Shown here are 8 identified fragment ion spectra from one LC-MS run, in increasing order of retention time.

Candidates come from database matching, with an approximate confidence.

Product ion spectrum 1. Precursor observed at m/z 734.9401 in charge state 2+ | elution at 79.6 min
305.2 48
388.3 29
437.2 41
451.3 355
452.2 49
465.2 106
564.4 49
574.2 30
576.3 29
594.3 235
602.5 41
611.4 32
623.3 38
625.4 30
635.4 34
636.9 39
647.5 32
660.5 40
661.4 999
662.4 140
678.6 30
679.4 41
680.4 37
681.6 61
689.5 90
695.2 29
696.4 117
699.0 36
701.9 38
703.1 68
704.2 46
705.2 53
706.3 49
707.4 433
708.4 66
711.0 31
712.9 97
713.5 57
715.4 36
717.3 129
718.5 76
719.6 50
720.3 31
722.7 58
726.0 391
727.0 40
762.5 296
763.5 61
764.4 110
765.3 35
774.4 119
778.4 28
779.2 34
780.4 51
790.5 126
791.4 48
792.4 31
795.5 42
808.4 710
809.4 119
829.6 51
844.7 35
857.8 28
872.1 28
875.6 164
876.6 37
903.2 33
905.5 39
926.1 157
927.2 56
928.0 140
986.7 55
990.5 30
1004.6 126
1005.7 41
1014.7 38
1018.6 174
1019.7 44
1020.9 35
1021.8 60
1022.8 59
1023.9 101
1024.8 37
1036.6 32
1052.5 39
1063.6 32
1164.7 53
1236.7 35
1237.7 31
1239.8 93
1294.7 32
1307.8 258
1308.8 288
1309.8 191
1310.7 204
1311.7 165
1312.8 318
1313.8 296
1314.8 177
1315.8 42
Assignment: (tmtpro)-C(cam)ELTPLK(tmtpro)
ID confidence: confident
Chemical formula: C53[13C]14H115N11[15N]4O18S; Calculated mass: 1467.8616 Da; Cleavages seen: 6 of 6; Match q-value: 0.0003; Measured neutral mass: 1467.866 Da; Residues whose order the peaks leave open: none
Identified fragments:
437.2 → a1
451.3 → y1
452.2 → y1 13C
465.2 → b1
564.4 → y2
576.3 → b2-H2O
594.3 → b2
661.4 → y3
662.4 → y3 13C
679.4 → a3
689.5 → b3-H2O
707.4 → b3
708.4 → b3 13C
726.0 → precursor-H2O²⁺
762.5 → y4
763.5 → y4 13C
780.4 → a4
790.5 → b4-H2O
791.4 → b4-H2O 13C
808.4 → b4
809.4 → b4 13C
875.6 → y5
876.6 → y5 13C
905.5 → b5
986.7 → y6-H2O
1004.6 → y6
1005.7 → y6 13C
1018.6 → b6
1019.7 → b6 13C

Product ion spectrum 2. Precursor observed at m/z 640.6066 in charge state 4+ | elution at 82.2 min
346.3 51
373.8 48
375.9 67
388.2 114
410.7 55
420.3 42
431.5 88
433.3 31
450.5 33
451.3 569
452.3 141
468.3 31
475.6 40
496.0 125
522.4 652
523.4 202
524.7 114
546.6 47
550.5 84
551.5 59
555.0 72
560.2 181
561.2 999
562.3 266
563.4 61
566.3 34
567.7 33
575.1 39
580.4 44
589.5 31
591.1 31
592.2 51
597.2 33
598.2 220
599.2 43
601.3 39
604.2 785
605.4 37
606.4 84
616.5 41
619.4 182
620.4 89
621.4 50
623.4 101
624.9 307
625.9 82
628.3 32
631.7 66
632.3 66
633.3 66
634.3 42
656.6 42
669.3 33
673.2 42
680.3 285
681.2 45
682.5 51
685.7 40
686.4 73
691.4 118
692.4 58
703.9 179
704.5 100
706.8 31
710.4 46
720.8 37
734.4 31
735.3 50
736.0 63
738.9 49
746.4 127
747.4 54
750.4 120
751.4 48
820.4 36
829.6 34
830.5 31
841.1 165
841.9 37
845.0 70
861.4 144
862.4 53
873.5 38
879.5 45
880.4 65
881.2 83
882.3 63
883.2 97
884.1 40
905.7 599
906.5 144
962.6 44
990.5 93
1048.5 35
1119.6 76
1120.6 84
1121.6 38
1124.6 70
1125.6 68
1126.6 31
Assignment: (tmtpro)-QAELDEEEK(tmtpro)EIDAK(tmtpro)
ID confidence: confident
Chemical formula: C92[13C]21H186N20[15N]6O39; Calculated mass: 2558.3897 Da; Cleavages seen: 10 of 13; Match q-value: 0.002; Measured neutral mass: 2558.397 Da; Residues whose order the peaks leave open: Q1-E3, I11-D12
Identified fragments:
451.3 → y1
452.3 → y1 13C
522.4 → y2
523.4 → y2 13C
560.2 → b7²⁺
619.4 → y3-H2O
624.9 → b8²⁺
633.3 → b3
746.4 → b4
747.4 → b4 13C
750.4 → y4
751.4 → y4 13C
841.1 → b9²⁺ or y9-H2O²⁺
861.4 → b5
862.4 → b5 13C
879.5 → y5
905.7 → b10²⁺
990.5 → b6
1119.6 → b7

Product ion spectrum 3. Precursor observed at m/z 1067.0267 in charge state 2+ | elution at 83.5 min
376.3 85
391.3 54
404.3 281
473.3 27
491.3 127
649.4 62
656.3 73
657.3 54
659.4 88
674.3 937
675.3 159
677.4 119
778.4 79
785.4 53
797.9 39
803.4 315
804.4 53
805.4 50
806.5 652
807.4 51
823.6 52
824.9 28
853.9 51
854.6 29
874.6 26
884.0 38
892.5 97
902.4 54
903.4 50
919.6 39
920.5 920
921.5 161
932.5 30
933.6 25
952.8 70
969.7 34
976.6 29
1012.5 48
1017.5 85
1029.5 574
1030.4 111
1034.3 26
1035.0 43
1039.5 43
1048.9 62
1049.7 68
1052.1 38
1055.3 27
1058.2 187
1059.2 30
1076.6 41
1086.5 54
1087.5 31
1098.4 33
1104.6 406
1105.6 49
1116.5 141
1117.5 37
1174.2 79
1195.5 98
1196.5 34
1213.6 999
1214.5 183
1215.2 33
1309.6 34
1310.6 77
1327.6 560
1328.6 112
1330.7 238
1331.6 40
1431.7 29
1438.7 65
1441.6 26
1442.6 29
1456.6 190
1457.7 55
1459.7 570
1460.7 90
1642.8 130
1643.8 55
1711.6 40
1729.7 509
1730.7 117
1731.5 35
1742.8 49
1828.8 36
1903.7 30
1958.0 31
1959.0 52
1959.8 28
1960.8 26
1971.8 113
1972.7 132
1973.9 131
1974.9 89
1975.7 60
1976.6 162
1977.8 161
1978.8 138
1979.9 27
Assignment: (tmtpro)-VSWENPSPEEPSVSER
ID confidence: confident
Chemical formula: C86[13C]7H142N22[15N]2O33; Calculated mass: 2132.0347 Da; Cleavages seen: 13 of 15; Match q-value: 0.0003; Measured neutral mass: 2132.039 Da; Residues whose order the peaks leave open: P11-S12, S14-E15
Identified fragments:
376.3 → a1
391.3 → y3
404.3 → b1
491.3 → b2
649.4 → a3
656.3 → y6-H2O
659.4 → b3-H2O
674.3 → y6
675.3 → y6 13C
677.4 → b3
778.4 → a4
785.4 → y7-H2O
803.4 → y7
804.4 → y7 13C
806.5 → b4
807.4 → b4 13C
892.5 → a5
902.4 → b5-H2O
920.5 → b5
921.5 → b5 13C
932.5 → y8
1012.5 → y9-NH3
1017.5 → b6
1029.5 → y9
1030.4 → y9 13C
1058.2 → precursor-H2O²⁺
1076.6 → a7
1086.5 → b7-H2O
1098.4 → y10-H2O
1104.6 → b7
1105.6 → b7 13C
1116.5 → y10
1117.5 → y10 13C
1195.5 → y11-H2O
1213.6 → y11
1214.5 → y11 13C
1309.6 → y12-H2O
1310.6 → y12-NH3
1327.6 → y12
1328.6 → y12 13C
1330.7 → b9
1331.6 → b9 13C
1431.7 → a10
1438.7 → y13-H2O
1442.6 → b10-NH3
1456.6 → y13
1457.7 → y13 13C
1459.7 → b10
1460.7 → b10 13C
1642.8 → y14
1643.8 → b12
1729.7 → y15
1730.7 → y15 13C
1742.8 → b13
1959.0 → b15

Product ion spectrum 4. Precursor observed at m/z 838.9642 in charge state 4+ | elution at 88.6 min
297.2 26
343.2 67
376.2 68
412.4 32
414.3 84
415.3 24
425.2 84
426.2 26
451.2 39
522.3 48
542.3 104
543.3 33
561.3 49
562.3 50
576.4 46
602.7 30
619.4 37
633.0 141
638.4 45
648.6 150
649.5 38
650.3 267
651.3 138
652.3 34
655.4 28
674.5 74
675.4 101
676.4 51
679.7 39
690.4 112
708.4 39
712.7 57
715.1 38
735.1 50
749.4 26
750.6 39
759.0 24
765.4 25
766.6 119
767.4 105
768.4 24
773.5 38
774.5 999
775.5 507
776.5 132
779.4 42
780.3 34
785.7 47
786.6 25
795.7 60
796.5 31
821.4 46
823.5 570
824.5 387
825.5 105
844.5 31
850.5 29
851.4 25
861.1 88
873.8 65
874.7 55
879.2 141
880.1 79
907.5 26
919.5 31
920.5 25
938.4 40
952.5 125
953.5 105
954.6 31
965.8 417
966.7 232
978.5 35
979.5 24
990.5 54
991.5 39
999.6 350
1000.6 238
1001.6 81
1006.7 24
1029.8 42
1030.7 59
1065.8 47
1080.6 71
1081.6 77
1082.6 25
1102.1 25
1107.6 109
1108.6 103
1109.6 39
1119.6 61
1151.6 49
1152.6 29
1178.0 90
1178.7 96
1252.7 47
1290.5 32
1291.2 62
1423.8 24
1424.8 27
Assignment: (tmtpro)-TAVVVPQPQAQPATAPQAAAAQEPAIQAPAR
ID confidence: confident
Chemical formula: C141[13C]7H243N41[15N]2O45; Calculated mass: 3351.8224 Da; Cleavages seen: 13 of 30; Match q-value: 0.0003; Measured neutral mass: 3351.828 Da; Residues whose order the peaks leave open: T1-V4, P6-Q7, P8-A10, P12-A20, P24-A25, P29-R31
Identified fragments:
343.2 → y3
414.3 → y4
415.3 → y4 13C
542.3 → y5
543.3 → y5 13C
648.6 → b10²⁺
655.4 → y6
675.4 → b4
676.4 → b4 13C
708.4 → y7-H2O
774.5 → b5
775.5 → b5 13C
823.5 → y8
824.5 → y8 13C
952.5 → y9
965.8 → y20²⁺
999.6 → b7
1000.6 → b7 13C
1080.6 → y10
1151.6 → y11
1152.6 → y11 13C
1178.0 → y24²⁺
1423.8 → b11
1424.8 → b11 13C

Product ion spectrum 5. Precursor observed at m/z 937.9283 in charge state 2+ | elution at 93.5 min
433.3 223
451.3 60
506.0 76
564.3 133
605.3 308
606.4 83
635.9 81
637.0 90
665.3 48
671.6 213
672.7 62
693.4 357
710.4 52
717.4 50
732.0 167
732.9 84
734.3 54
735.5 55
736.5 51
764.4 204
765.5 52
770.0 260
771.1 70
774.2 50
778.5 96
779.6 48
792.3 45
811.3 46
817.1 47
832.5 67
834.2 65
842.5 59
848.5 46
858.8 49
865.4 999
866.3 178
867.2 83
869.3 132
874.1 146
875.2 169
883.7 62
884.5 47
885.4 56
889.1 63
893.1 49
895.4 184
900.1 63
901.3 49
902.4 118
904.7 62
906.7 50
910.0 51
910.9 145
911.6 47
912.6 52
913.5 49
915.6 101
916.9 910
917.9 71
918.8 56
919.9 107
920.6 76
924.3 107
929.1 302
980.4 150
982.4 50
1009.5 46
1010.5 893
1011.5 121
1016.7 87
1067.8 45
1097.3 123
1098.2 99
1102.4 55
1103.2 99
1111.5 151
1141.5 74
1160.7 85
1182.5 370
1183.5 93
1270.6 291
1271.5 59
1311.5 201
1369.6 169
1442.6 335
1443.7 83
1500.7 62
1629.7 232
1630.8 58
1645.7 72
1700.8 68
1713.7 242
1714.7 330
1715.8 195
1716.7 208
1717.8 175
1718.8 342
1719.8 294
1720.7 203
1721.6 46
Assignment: (tmtpro)-QMEAMDMEVMEAR
ID confidence: confident
Chemical formula: C69[13C]7H128N18[15N]2O26S4; Calculated mass: 1873.8367 Da; Cleavages seen: 12 of 12; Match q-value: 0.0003; Measured neutral mass: 1873.842 Da; Residues whose order the peaks leave open: none
Identified fragments:
433.3 → b1
564.3 → b2
605.3 → y5
606.4 → y5 13C
665.3 → a3
693.4 → b3
717.4 → y6-NH3
734.3 → y6
764.4 → b4
765.5 → b4 13C
865.4 → y7
866.3 → y7 13C
895.4 → b5
929.1 → precursor-H2O²⁺
980.4 → y8
1010.5 → b6
1011.5 → b6 13C
1111.5 → y9
1141.5 → b7
1182.5 → y10
1183.5 → y10 13C
1270.6 → b8
1271.5 → b8 13C
1311.5 → y11
1369.6 → b9
1442.6 → y12
1443.7 → y12 13C
1500.7 → b10
1629.7 → b11
1630.8 → b11 13C
1700.8 → b12

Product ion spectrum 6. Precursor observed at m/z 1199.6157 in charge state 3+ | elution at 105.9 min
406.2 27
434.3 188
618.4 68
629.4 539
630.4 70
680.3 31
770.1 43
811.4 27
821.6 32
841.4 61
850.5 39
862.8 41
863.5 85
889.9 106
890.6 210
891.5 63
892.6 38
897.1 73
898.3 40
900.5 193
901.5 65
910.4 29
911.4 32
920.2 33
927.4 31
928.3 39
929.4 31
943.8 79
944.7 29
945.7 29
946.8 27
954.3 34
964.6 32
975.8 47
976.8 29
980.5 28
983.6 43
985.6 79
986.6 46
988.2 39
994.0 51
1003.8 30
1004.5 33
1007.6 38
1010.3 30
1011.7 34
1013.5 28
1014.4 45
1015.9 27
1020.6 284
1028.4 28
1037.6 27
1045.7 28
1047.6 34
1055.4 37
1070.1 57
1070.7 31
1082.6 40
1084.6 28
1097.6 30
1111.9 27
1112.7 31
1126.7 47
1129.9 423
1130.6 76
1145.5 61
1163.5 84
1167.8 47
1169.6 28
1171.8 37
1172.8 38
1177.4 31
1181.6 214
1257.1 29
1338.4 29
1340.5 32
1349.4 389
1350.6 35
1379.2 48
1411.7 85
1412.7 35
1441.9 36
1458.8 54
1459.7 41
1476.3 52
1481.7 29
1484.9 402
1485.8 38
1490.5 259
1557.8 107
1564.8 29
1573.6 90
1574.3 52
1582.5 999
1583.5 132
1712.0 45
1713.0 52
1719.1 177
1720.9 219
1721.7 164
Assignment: (tmtpro)-EPSPGQPSNFIVPFQEQVWQRPDGQPATR
ID confidence: confident
Chemical formula: C155[13C]7H243N43[15N]2O48; Calculated mass: 3595.8133 Da; Cleavages seen: 10 of 28; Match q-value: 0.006; Measured neutral mass: 3595.825 Da; Residues whose order the peaks leave open: P2-S3, P4-Q6, P7-S8, N9-F10, P13-R21, P22-D23, G24-T28
Identified fragments:
406.2 → a1
434.3 → b1
618.4 → b3
629.4 → y6
630.4 → y6 13C
841.4 → y8
889.9 → y15-H2O²⁺ or y15-NH3²⁺
900.5 → b6
1020.6 → y17²⁺
1070.1 → y18²⁺
1084.6 → b8
1126.7 → y19²⁺
1181.6 → b9-NH3
1349.4 → y23²⁺
1458.8 → b11
1459.7 → b11 13C
1484.9 → b23²⁺
1490.5 → y26²⁺
1557.8 → b12
1573.6 → y28-H2O²⁺ or y28-NH3²⁺
1582.5 → y28²⁺
1712.0 → b28²⁺

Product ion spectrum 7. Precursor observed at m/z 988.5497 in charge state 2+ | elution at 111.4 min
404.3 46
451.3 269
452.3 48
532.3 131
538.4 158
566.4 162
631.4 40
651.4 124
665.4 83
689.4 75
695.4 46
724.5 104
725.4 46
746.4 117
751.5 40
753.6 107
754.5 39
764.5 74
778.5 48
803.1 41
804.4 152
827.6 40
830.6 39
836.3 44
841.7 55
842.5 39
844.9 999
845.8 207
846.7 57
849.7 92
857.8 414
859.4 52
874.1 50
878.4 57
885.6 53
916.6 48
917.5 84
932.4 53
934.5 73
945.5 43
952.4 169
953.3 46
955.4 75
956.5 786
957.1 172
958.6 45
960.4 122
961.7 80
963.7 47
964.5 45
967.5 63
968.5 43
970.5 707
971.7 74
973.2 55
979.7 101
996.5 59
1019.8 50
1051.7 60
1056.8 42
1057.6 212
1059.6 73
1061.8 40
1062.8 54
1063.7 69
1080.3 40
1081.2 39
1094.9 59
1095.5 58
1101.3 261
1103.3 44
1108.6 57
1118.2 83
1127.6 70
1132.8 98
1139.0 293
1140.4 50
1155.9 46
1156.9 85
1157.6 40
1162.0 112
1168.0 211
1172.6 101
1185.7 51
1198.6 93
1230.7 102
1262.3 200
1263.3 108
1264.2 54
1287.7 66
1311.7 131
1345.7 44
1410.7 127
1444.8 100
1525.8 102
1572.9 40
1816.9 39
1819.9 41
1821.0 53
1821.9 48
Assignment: (tmtpro)-VGLDDLPLM(ox)AVPPYR
ID confidence: probable
Chemical formula: C84[13C]7H147N19[15N]2O25S; Calculated mass: 1975.0773 Da; Cleavages seen: 7 of 14; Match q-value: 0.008; Measured neutral mass: 1975.085 Da; Residues whose order the peaks leave open: G2-D4, P7-L8, M9-A10, P12-R15
Identified fragments:
404.3 → b1
532.3 → y4
631.4 → y5
689.4 → b4
804.4 → b5
849.7 → y7
917.5 → b6
945.5 → y8-NH3
979.7 → precursor-H2O²⁺
996.5 → b7-H2O
1059.6 → y9
1127.6 → b8
1172.6 → y10
1287.7 → y11
1345.7 → b10
1444.8 → b11
1572.9 → y14

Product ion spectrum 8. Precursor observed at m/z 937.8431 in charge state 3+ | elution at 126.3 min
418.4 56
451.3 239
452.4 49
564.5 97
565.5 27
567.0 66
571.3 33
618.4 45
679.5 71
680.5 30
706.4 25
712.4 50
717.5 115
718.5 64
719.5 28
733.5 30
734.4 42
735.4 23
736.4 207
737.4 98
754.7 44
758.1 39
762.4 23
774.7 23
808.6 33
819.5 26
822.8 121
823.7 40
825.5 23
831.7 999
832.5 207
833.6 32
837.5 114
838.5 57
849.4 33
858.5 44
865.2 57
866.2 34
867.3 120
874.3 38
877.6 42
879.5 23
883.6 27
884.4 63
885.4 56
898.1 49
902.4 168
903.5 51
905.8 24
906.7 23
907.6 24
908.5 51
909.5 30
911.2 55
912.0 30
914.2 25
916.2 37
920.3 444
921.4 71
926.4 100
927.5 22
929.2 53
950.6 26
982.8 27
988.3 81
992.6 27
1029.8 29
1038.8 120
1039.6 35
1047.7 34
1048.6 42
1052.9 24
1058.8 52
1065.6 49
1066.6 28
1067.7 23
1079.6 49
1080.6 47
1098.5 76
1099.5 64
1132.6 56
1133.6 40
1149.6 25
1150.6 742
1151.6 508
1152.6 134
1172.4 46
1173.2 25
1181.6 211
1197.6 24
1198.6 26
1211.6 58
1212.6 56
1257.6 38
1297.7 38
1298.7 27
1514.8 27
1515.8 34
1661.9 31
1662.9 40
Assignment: (tmtpro)-LSLVC(cam)DSAPGPITMDLTGDLK(tmtpro)
ID confidence: confident
Chemical formula: C110[13C]14H209N25[15N]4O39S2; Calculated mass: 2810.5055 Da; Cleavages seen: 15 of 20; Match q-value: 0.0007; Measured neutral mass: 2810.507 Da; Residues whose order the peaks leave open: S2-L3, P9-I12, T13-M14
Identified fragments:
418.4 → b1
451.3 → y1
452.4 → y1 13C
564.5 → y2
565.5 → y2 13C
618.4 → b3
679.5 → y3
680.5 → y3 13C
717.5 → b4
736.4 → y4
737.4 → y4 13C
819.5 → y5-H2O
822.8 → y13-H2O²⁺ or y13-NH3²⁺
831.7 → y13²⁺
837.5 → y5
838.5 → y5 13C
867.3 → y14²⁺
877.6 → b5
950.6 → y6
988.3 → b16²⁺
992.6 → b6
1038.8 → b17²⁺
1065.6 → y7
1066.6 → y7 13C
1079.6 → b7
1132.6 → b8-H2O
1133.6 → b8-H2O 13C
1150.6 → b8
1151.6 → b8 13C
1197.6 → y20²⁺
1297.7 → y9
1298.7 → y9 13C
1514.8 → b12
1661.9 → y13
1662.9 → y13 13C

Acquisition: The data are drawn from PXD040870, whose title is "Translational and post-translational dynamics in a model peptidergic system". This one is from Rattus norvegicus. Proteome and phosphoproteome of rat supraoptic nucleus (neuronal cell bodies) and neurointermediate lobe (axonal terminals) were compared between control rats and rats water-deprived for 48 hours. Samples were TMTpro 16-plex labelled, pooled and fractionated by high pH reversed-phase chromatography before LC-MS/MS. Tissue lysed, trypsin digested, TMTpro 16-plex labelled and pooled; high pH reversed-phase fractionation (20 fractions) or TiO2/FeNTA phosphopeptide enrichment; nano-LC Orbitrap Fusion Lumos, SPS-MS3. Conditions of this sample: strain: Sprague Dawley; material: supraoptic nucleus (neuronal cell bodies); group: treatments mixed within TMT plex: control and 48 h water deprivation; fraction: 12. Protease for the digest: trypsin. MS2 spectra: CID, acquired on Orbitrap Fusion Lumos. The fragment scans are low resolution (about ±0.5 m/z).